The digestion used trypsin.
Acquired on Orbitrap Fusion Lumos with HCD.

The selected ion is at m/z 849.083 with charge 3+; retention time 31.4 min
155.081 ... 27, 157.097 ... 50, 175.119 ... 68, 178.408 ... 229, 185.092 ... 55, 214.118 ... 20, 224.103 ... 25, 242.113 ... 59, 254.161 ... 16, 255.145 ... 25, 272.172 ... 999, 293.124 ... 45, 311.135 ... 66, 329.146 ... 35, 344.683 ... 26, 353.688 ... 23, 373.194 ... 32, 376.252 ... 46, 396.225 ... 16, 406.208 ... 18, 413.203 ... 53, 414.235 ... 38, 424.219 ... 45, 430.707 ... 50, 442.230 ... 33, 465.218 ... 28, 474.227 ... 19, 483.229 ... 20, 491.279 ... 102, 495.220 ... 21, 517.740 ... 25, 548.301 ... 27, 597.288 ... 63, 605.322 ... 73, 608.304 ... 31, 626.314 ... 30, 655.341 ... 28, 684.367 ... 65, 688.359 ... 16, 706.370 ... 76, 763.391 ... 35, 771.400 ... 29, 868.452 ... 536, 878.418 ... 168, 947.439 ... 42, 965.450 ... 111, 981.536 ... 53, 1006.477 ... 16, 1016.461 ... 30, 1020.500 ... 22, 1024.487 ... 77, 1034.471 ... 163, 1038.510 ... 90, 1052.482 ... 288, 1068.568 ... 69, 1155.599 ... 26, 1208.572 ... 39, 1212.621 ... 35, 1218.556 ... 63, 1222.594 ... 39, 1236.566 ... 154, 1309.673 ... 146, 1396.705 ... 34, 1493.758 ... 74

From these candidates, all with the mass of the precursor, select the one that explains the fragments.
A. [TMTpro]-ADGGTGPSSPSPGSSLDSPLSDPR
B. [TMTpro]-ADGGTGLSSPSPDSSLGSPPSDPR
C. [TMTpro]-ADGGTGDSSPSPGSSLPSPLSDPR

Candidate C.

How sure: 99%
Annotation:
PG internal: 155.08
SP-CO internal: 157.10
y1: 175.12
SP internal: 185.09
SPG-H2O internal: 224.10
SPG internal: 242.11
y2-H2O: 254.16
y2-NH3: 255.15
y2: 272.17
SPGS internal: 329.15
b1: 376.25
PLSD internal: 413.20
PGSSL internal: 442.23
y4: 474.23
b2: 491.28
b3: 548.30
PSPLSD internal: 597.29
b4: 605.32
y13^2: 655.34
y6: 684.37
b5-H2O: 688.36
b5: 706.37
b6: 763.39
y7: 771.40
y8: 868.45
b7: 878.42
b8-H2O: 947.44
b8: 965.45
y9: 981.54
a9: 1024.49
b9-H2O: 1034.47
b9: 1052.48
y10: 1068.57
y11: 1155.60
a11: 1208.57
y12: 1212.62
b11-H2O: 1218.56
b11: 1236.57
y13: 1309.67
y14: 1396.71
y15: 1493.76